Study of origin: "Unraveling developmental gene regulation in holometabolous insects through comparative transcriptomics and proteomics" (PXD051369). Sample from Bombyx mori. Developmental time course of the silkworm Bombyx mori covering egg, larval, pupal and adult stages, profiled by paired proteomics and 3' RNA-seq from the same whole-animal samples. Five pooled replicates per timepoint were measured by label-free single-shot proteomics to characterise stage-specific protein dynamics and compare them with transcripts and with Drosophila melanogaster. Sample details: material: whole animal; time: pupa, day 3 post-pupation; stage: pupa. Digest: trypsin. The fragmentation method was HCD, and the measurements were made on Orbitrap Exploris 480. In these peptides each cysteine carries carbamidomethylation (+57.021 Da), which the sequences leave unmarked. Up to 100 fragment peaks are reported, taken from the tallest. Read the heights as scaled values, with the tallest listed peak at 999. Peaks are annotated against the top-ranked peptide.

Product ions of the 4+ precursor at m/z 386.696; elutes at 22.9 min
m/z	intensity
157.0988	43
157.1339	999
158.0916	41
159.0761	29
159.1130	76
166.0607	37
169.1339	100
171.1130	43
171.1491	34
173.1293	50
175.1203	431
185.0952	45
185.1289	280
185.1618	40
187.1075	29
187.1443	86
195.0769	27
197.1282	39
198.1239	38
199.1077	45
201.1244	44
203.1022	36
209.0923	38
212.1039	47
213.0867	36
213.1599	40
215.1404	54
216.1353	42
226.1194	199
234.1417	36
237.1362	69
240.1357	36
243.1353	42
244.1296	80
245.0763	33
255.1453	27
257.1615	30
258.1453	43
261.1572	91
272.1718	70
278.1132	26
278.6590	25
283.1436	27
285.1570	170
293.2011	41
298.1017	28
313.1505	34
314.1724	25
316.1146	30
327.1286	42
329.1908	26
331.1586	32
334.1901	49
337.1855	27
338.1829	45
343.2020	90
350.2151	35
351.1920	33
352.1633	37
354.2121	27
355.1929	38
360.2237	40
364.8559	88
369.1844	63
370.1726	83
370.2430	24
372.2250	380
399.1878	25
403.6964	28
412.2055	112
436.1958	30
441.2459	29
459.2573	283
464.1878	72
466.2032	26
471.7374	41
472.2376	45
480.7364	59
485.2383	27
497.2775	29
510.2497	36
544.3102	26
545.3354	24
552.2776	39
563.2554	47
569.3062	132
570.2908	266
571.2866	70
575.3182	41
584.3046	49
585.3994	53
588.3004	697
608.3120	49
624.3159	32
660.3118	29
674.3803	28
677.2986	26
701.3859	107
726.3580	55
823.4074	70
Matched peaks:
261.1572 y2 +NK
360.2237 y3 +V
497.2775 y4 +H
726.3580 y6 +ND
823.4074 y7 +P
412.2055 y7++
480.7364 y8++ +H
485.2383 b5
584.3046 b6 +V
244.1296 y2-NH3
343.2020 y3-NH3
403.6964 y7-NH3++
471.7374 y8-H2O++
570.2908 y10-NH3++
255.1453 b3-H2O
370.1726 b4-H2O
472.2376 y8-H2O++ M+1
Interpretation: GSKDPVHPNDHVNK [highly likely, 90%]
Modifications: none | Chemical formula: C65H102N22O22 | Calculated monoisotopic mass: 1542.7539 Da | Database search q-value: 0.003 | Neutral mass: 1542.755 Da | Termini: one end was not made by the enzyme